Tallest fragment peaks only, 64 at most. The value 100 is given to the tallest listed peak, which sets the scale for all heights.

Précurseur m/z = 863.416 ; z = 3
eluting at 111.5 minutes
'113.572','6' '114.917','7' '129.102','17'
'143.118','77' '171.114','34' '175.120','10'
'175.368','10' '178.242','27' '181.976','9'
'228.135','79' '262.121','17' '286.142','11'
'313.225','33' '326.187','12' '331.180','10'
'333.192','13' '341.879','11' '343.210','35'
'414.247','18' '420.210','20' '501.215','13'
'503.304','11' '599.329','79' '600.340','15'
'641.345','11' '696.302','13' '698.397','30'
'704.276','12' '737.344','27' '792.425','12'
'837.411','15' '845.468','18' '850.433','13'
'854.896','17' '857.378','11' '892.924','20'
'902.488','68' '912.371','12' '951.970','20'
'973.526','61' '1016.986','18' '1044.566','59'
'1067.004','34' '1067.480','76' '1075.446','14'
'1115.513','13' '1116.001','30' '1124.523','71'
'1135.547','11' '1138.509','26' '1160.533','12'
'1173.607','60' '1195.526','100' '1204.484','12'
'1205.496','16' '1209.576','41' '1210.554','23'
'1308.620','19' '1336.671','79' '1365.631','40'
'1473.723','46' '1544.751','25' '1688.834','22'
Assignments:
- 175.120: y1
- 343.210: y3
- 414.247: y4
- 599.329: y6
- 698.397: y7
- 845.468: y8
- 902.488: y9
- 973.526: y10
- 1044.566: y11
- 1173.607: y12
- 1336.671: y13
- 1473.723: y14
- 837.411: y16²⁺
- 951.970: y18²⁺
- 1067.004: y20²⁺
- 1124.523: y21²⁺
- 1209.576: y23²⁺
- 171.114: b2
- 228.135: b3
- 326.187: y3-NH3
- 892.924: y17-NH3²⁺
- 1116.001: y21-NH3²⁺
- 143.118: a2
- 286.142: int(GID)
- 501.215: int(EAHY)
Putative peptide: GLGIDTETQEAHYEAAGFVGQAPAR, 99%
PTMs: none | Molecular formula: C112H170N32O39 | Theoretical neutral mass: 2587.2303 Da | Intensity explained: 57% | From protein: RuvB-like 1 (ruvb-1, O17607) | Taxon: Caenorhabditis elegans | Order not fixed by the main ion series: G1-L2, T6-E7, T8-Q9, E10-A11, G20-Q21, P23-A24

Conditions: organism=Caenorhabditis elegans. Experimental condition: material: whole body; genotype: wild type; treatment: Pseudomonas lurida MYb11; time: 12 h post L4 (young adult); medium: peptone-free medium plates. The proteins underwent trypsin digestion. Acquired on Orbitrap Fusion Lumos with HCD.